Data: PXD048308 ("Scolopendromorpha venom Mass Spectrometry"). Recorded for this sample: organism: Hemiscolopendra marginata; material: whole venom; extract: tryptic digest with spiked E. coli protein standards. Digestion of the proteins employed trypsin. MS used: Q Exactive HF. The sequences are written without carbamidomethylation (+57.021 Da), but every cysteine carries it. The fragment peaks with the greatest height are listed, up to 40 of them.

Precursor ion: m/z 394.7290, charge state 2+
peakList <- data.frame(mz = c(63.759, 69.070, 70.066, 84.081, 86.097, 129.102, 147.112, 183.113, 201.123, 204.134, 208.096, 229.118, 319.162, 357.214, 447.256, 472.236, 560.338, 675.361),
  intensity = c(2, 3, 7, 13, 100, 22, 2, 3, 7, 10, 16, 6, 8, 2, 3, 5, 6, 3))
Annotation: y1 +K 147.112, y2 +G 204.134, y3 +D 319.162, y4 +K 447.256, y5 +I 560.338, y6 +D 675.361, b2 +ID 229.118, y1-H2O 129.102, a2 201.123, int. DIK 357.214, immonium K-NH3 84.081, immonium L/I 86.097
Suggested sequence: IDIKDGK
Match confidence: 99%
Alternative assignments: nothing close
Mods: none; Theoretical neutral mass: 787.4440 Da; Intensity explained: 83%; Bonds covered: 6 of 6